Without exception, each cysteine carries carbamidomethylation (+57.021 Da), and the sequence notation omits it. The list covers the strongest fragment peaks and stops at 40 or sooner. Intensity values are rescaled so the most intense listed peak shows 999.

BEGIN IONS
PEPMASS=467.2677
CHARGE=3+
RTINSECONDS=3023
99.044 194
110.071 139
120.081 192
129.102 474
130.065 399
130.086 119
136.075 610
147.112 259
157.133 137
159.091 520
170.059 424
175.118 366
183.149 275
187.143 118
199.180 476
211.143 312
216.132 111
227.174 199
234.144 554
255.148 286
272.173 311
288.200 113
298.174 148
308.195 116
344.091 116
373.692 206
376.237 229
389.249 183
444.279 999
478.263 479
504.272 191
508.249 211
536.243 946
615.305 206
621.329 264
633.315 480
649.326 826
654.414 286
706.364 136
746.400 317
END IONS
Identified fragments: 147.112 [y1], 234.144 [y2], 444.279 [y4], 654.414 [y6], 376.237 [y7^2], 536.243 [b4], 649.326 [b5], 373.692 [b6^2], 129.102 [y1-H2O], 130.086 [y1-NH3], 216.132 [y2-H2O], 508.249 [a4], 621.329 [a5], 298.174 [int(PLS)], 308.195 [int(LPP)], 136.075 [imm. Y]
Call: YRSELPPIPLSK
ID confidence: 99%
Other contenders: -
Calculated monoisotopic mass: 1398.7871 Da
Precursor error: -4.2 ppm
Share of listed intensity explained: 49%
Backbone bonds with an ion: 6 of 11
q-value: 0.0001
From protein: Uncharacterized protein (NITMOv2_0519, A0A0K2G7Q4)
Protein positions: 42-53
Measured neutral mass: 1398.781 Da
Order not shown by the fragments: Y1-E4, P7-I8, P9-L10
Apparently also in the isolation window: WLEDTLR [z=2] - 175.118 [y1], 288.200 [y2], 389.249 [y3], 504.272 [y4], 633.315 [y5], 746.400 [y6]

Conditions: The sample was prepared from Nitrospira moscoviensis. Recorded for this sample: run type: fraction series; strain: M-1; genome: NZ_CP011801.1; material: cells; medium: NOB mineral salts medium with nitrite; setting: membrane bioreactor, steady state; extract: soluble protein fraction, high pH reversed-phase fractionated; fraction: high pH fraction 4. Cleaved with trypsin. The mass spectrometer was Q Exactive.